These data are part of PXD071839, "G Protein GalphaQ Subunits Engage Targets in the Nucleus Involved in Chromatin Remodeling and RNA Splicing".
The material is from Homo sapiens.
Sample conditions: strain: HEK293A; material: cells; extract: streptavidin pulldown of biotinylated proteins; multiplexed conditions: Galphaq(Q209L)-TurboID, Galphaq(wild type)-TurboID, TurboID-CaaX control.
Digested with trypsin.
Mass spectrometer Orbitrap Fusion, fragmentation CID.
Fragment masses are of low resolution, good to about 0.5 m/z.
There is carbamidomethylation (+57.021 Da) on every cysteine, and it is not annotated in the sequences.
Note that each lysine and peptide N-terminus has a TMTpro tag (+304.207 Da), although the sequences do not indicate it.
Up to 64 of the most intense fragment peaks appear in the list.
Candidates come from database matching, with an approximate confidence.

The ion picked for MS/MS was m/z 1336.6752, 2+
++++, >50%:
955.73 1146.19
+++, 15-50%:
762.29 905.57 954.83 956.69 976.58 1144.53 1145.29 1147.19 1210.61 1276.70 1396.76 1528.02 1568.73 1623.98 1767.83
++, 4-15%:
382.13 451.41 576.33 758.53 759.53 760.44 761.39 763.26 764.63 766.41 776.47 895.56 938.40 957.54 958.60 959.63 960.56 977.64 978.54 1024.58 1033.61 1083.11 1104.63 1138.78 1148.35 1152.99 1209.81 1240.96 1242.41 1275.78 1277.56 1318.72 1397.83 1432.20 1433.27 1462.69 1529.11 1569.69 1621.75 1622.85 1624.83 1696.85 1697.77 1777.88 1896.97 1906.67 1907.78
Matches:
  AEASIQ(deam)AGAGDGEWEESEVK, very strong, 98%
Modified residues: deamidation on Q6; Share of listed intensity explained: 38%; Backbone bonds with an ion: 12 of 19; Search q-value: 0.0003; Source protein: Neuroblast differentiation-associated protein AHNAK (AHNAK, Q09666); Position in protein: 5687-5706; Order not shown by the fragments: A1-A3, S4-I5, G10-D11, G12-E13, S17-V19
Peak annotations:
451.41  y1+
576.33  b3+
758.53  b5-H2O+
766.41  y4+
776.47  b5+
895.56  y5+
905.57  b6+
959.63  b7-NH3+
976.58  b7+
977.64  b7+ isotope
1024.58  y6+
1033.61  b8+
1104.63  b9+
1144.53  b10-NH3+
1210.61  y7+
1276.70  b11+
1277.56  b11+ isotope
1396.76  y9+
1397.83  y9+ isotope
1462.69  b13+
1568.73  y11+
1569.69  y11+ isotope
1621.75  y12-H2O+
1622.85  y12-NH3+
1696.85  y13+
1697.77  y13+ isotope
1767.83  y14+
1777.88  b15+
1896.97  y15+